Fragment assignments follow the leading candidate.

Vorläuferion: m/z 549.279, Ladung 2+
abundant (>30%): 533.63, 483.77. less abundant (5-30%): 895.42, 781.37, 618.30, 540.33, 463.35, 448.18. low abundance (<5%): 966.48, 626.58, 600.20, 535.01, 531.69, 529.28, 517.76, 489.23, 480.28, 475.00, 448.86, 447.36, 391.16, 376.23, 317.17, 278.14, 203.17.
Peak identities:
y(2)	203.17
y(3)	317.17
b(2)	489.23
b(3)	618.30
b(4)	781.37
b(5)	895.42
b(6)	966.48
y(4)-NH3	463.35
precursor-H2O++	540.33
Sequence: [TMT6plex]-C[Carbamidomethyl]VEYNAL, 99%
PTMs: a TMT 6/10/11-plex tag on the N-terminus and carbamidomethylation on C1; Elemental formula: C45[13C]4H77N10[15N]O15S; Calculated monoisotopic mass: 1096.5426 Da; Matched intensity: 25%; Backbone bonds with an ion: 5 of 6; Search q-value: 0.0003; Source protein: Pre-mRNA-splicing factor 18 (PRPF18, Q99633); Protein's organism: Homo sapiens; Measured neutral mass: 1096.543 Da

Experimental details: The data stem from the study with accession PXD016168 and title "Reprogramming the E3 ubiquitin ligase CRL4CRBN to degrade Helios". In terms of species, the sample is from Homo sapiens. Sample conditions: run type: fraction series; strain: Jurkat; material: cells; health: T-cell acute lymphoblastic leukemia cell line; time: 4 hours; tmt channels: vehicle (DMSO) x3, ALV1 1 µM, ALV2 1 µM; fraction: 3. Digestion: trypsin. The mass spectrometer used was Orbitrap Fusion Lumos, with CID as the fragmentation method. Fragment m/z values are accurate only to about 0.5.